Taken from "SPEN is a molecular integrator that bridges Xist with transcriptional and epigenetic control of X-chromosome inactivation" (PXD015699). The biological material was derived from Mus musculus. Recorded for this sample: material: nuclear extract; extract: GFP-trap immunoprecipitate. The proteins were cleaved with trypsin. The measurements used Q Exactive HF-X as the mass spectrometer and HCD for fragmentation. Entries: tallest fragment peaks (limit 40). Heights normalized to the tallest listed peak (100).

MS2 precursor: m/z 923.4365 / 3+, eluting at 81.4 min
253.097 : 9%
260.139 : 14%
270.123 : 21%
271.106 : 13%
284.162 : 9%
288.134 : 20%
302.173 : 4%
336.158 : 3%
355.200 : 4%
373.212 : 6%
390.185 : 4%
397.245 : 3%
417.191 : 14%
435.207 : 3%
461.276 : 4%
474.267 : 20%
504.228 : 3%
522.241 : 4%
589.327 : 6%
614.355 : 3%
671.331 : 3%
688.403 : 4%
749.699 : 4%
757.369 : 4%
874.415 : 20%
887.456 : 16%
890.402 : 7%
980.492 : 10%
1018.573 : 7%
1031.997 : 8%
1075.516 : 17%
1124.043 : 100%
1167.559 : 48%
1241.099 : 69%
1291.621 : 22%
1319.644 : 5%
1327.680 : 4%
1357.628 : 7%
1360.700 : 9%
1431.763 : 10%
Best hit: WTFSPSCLVAYRPEEDANLDVAER (0.99)
PTMs: none; Formula: C122H182N32O40S; Theoretical neutral mass: 2767.2912 Da; Matched intensity: 79%; Bond coverage: 12 of 23; Protein: E3 ubiquitin-protein ligase MIB2 (Mib2, Q8R516); Position in protein: 385-408; Neutral mass: 2767.288 Da
Marked peaks: a2 at 260.139; b2-18 at 270.123; b2 at 288.134; internal TFS at 336.158; b3-18 at 417.191; b3 at 435.207; y4 at 474.267; b4-18 at 504.228; b4 at 522.241; y13(2+) at 757.369; y15(2+) at 874.415; y8 at 887.456; y17(2+) at 980.492; y18(2+) at 1031.997; y19(2+) at 1075.516; y20(2+) at 1124.043; y21(2+) at 1167.559; y22(2+) at 1241.099; y23(2+) at 1291.621; y12 at 1357.628
Another precursor seems to contribute: ISTLAQLNCTLVQNLSK (2+), giving b3 at 302.173; y4 at 461.276; b6 at 614.355; y6 at 688.403; y13 at 1431.763